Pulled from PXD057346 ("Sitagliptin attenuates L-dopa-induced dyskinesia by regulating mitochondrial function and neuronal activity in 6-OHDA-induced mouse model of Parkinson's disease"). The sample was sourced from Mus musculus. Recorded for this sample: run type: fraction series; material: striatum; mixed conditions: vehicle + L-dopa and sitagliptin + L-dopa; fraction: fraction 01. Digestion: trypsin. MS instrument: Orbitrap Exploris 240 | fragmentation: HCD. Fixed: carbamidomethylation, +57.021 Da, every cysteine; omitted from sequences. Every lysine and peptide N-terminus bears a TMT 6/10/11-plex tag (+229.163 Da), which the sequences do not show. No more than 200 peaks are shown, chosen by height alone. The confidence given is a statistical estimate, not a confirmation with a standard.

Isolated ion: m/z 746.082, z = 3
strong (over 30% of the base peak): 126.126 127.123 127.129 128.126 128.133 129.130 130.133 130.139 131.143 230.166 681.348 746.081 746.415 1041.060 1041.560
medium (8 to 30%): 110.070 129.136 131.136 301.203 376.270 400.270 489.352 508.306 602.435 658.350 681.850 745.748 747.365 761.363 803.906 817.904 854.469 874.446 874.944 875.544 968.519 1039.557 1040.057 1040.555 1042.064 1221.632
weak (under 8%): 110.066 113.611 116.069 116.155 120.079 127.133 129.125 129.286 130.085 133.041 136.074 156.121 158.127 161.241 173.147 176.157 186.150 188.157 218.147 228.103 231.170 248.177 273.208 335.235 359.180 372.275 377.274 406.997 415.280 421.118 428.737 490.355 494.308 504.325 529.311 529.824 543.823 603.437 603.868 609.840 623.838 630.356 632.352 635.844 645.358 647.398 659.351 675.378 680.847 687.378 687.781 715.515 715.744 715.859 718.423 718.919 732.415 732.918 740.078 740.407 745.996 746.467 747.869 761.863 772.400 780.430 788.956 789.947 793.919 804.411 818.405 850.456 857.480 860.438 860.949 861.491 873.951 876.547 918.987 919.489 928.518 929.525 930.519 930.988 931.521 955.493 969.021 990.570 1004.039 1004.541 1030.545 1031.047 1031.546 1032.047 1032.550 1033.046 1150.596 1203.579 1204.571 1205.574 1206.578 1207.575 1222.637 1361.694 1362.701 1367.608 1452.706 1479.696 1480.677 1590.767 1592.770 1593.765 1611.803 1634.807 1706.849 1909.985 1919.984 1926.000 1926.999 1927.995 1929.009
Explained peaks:
376.270 → y1
489.352 → y2
602.435 → y3
715.515 → y4
875.544 → y5
990.570 → y6
1150.596 → y7
1221.632 → y8
789.947 → y9++
854.469 → y10++
918.987 → y11++
968.519 → y12++
301.203 → b1
400.270 → b2
529.311 → b3
658.350 → b4
508.306 → b5++
543.823 → b6++
623.838 → b7++
1361.694 → b8
681.348 → b8++
761.363 → b9++
1634.807 → b10
817.904 → b10++
874.446 → b11++
930.988 → b12++
273.208 → a1
372.275 → a2
630.356 → a4
740.078 → parent-H2O+++
740.407 → parent-NH3+++
746.081 → parent+++
687.378 → internal EEKA
133.041 → immonium C(cam)
230.166 → whole tag
126.126 → reporter
127.123 → reporter
127.129 → reporter
127.133 → reporter
128.126 → reporter
128.133 → reporter
129.125 → reporter
129.130 → reporter
129.136 → reporter
130.133 → reporter
130.139 → reporter
131.136 → reporter
131.143 → reporter
231.170 → whole tag M+1
377.274 → y1 M+1
490.355 → y2 M+1
603.437 → y3 M+1
659.351 → b4 M+1
681.850 → b8++ M+1
746.415 → parent+++ M+1
761.863 → b9++ M+1
818.405 → b10++ M+1
874.944 → b11++ M+1
876.547 → y5 M+1
919.489 → y11++ M+1
969.021 → y12++ M+1
1222.637 → y8 M+1
1362.701 → b8 M+1
Ranked matches:
1) AVEEKACN(deam)CLLLK (confidence 0.99)
Molecular formula: C89[13C]12H173N20[15N]3O28S2
Calculated mass: 2235.2575 Da
Precursor neutral mass: 2235.224 Da